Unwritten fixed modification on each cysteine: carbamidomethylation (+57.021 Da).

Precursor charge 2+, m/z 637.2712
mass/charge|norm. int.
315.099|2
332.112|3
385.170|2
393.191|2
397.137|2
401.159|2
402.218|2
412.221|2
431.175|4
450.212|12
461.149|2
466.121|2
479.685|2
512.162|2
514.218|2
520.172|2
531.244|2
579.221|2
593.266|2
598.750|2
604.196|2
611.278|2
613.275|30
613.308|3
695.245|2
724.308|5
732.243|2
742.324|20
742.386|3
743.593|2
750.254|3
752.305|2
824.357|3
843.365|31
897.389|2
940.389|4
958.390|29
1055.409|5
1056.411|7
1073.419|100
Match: SIDDTEYGSMR
Confidence in the match: 0.99
PTMs: none; Molecular formula: C51H80N14O22S; Share of listed intensity explained: 80%; Observed mass: 1272.528 Da
Fragment ions:
m/z 393.191: y3
m/z 431.175: b4
m/z 450.212: y4
m/z 461.149: internal-DDTE
m/z 514.218: b5-H2O
m/z 613.275: y5
m/z 724.308: y6-H2O
m/z 742.324: y6
m/z 843.365: y7
m/z 940.389: y8-H2O
m/z 958.390: y8
m/z 1055.409: y9-H2O
m/z 1073.419: y9

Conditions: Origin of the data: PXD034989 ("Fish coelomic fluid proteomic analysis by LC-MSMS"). Cleavage enzyme: trypsin. Acquisition was done on timsTOF Pro.